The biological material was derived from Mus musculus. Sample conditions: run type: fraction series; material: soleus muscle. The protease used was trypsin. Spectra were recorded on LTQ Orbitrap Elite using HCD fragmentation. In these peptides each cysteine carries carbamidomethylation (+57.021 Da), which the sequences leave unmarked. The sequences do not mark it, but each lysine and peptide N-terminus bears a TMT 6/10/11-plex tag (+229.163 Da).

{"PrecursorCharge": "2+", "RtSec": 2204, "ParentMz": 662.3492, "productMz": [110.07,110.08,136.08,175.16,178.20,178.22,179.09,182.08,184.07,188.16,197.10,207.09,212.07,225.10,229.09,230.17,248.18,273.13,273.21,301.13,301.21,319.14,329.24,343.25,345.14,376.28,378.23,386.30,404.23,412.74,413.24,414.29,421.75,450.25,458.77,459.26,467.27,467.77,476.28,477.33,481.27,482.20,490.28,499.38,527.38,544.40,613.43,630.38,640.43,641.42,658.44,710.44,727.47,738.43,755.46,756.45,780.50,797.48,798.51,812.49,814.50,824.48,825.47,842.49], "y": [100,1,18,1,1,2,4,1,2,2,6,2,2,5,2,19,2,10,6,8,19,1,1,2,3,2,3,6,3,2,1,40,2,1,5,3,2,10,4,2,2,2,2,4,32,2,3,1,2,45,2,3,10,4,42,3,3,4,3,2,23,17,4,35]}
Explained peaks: 182.08 y1 +Y; 345.14 y2 +Y; 301.21 b1 +A; 414.29 b2 +L; 527.38 b3 +L; 641.42 b4 +N; 755.46 b5 +N; 842.49 b6 +S; 490.28 b7++ +H; 738.43 b5-NH3; 824.48 b6-H2O; 825.47 b6-NH3; 481.27 b7-H2O++; 273.21 a1; 386.30 a2; 499.38 a3; 613.43 a4; 727.47 a5; 814.50 a6; 197.10 int SH-CO; 207.09 int SH-H2O; 225.10 int SH; 229.09 int NN; 273.13 int HY-CO; 301.13 int HY; 110.07 H immonium; 136.08 Y immonium; 230.17 intact tag
Shortlist:
#1 ALLNNSHYY [secure]
Molecular formula: C58[13C]4H91N14[15N]O17; Calculated monoisotopic mass: 1322.6822 Da; Matched intensity: 84%; Bonds covered: 8 of 8; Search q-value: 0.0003; Source protein: Dihydrolipoyl dehydrogenase, mitochondrial (Dld, O08749); Residues: 90-98; Organism: Mus musculus; Specificity: one end was not made by the enzyme